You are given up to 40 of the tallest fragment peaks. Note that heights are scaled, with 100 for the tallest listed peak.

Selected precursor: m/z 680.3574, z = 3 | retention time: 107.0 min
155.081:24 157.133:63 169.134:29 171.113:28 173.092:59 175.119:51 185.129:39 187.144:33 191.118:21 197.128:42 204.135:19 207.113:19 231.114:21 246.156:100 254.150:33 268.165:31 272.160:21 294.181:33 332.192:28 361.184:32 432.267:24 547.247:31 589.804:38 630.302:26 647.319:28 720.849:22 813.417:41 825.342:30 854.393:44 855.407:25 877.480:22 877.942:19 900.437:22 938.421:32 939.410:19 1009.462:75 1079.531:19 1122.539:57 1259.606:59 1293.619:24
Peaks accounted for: y1 (175.12) | y2 (246.16) | y3 (361.18) | y5 (547.25) | y7 (825.34) | y8 (938.42) | y9 (1009.46) | y10 (1122.54) | y11 (1259.61) | y11(2+) (630.30) | y15(2+) (813.42) | b2 (173.09) | b2-H2O (155.08) | b3-H2O (268.17) | internal-LA-CO (157.13) | internal-PV-CO (169.13) | internal-LG (171.11) | internal-LA (185.13) | internal-PV (197.13) | internal-PVG (254.15) | internal-TLG (272.16)
Top candidate: ATLGAPVGIHLALYDADDAR
Probability correct: 0.99
Modified residues: none | Monoisotopic mass: 2038.0484 Da | Mass error: +1.0 ppm | Bond coverage: 11 of 19 | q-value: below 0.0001 | Protein match: UDP-N-acetylmuramate--alanine ligase (Rmet_3061, Q1LIU3) | Precursor neutral mass: 2038.050 Da | Stretches of unproven order: A1-T2, L3-A5, P6-I9, Y14-D15, A16-D17

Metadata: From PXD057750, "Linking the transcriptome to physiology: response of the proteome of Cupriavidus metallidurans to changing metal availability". The biological source of the sample is Cupriavidus metallidurans CH34. Conditions of this sample: medium: Tris-buffered mineral salt medium with sodium gluconate. The enzyme used for digestion was trypsin. The fragmentation method was HCD, and the measurements were made on Orbitrap Exploris 480.